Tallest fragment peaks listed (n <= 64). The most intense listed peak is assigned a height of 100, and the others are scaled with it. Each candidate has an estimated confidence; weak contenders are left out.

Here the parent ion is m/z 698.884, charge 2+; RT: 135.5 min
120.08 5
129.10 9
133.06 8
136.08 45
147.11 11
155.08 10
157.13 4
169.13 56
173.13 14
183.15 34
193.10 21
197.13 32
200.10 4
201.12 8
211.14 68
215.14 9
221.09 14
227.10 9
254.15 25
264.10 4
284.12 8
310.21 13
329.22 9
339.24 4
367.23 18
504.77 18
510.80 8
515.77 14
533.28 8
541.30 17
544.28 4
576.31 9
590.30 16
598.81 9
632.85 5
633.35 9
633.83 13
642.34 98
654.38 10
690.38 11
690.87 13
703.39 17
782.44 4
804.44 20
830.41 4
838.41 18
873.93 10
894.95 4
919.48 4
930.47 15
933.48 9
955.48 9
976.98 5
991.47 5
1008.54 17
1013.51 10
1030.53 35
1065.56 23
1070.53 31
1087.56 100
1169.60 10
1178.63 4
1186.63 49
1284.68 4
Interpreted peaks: 133.06: y1 | 155.08: internal GP | 169.13: internal PV-CO | 183.15: a2 | 197.13: internal PV | 211.14: b2 | 215.14: internal TL | 227.10: internal PE | 254.15: internal PVG | 264.10: y2 | 284.12: internal GPE | 310.21: b3 | 339.24: a4 | 367.23: b4 | 510.80: b10^2+ | 515.77: y9^2+ | 533.28: y4 | 544.28: y10^2+ | 590.30: y5 | 632.85: b12^2+ | 633.83: y12-NH3^2+ | 642.34: y12^2+ | 690.38: precursor-NH3^2+ | 703.39: y6 | 804.44: y7 | 933.48: y8 | 1013.51: y9-NH3 | 1030.53: y9 | 1070.53: y10-NH3 | 1087.56: y10 | 1169.60: y11-NH3 | 1186.63: y11
Top hit: IPVGPETLGRIMN (confidence 0.99)
PTMs: none
Formula: C61H105N17O18S
Explained intensity: 68%
Bonds covered: 12 of 12
Protein match: ATP synthase F(1) complex subunit beta, mitochondrial (ATP5F1B, P06576)
Location: 134-146
Protein's organism: Homo sapiens

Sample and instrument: Organism of origin: Homo sapiens. Conditions of this sample: method: Q Exactive, LC-MS/MS. Method used for fragmentation: HCD.